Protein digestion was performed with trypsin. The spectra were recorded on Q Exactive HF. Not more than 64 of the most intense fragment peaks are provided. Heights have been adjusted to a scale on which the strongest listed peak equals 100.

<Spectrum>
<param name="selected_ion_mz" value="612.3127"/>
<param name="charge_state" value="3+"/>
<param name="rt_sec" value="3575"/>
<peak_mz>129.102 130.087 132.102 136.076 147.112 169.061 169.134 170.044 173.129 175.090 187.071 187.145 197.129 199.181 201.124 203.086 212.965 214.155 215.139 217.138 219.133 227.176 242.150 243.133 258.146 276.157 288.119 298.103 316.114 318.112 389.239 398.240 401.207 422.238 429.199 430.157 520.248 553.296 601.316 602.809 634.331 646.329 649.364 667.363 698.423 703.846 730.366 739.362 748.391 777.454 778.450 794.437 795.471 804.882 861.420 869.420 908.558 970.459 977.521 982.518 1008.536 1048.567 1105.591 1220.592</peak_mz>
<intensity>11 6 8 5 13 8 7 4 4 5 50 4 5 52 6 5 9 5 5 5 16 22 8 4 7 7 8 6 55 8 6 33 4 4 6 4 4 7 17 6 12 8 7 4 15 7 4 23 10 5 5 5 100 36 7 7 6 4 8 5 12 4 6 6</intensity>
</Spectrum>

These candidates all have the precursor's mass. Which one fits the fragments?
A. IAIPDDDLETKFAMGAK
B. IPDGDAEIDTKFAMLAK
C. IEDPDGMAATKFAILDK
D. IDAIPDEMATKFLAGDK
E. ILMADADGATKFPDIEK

E, ILMADADGATKFPDIEK.

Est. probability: 0.99
Identified fragments: 129.10 -> y1-H2O, 130.09 -> y1-NH3, 147.11 -> y1, 199.18 -> a2, 227.18 -> b2, 258.15 -> y2-H2O, 276.16 -> y2, 318.11 -> internal MAD, 389.24 -> y3, 553.30 -> y10++, 601.32 -> y5, 646.33 -> y12++, 703.85 -> y13++, 730.37 -> y6-H2O, 739.36 -> y14++, 748.39 -> y6, 804.88 -> y15++, 861.42 -> y16++, 977.52 -> y8, 1048.57 -> y9, 1105.59 -> y10, 1220.59 -> y11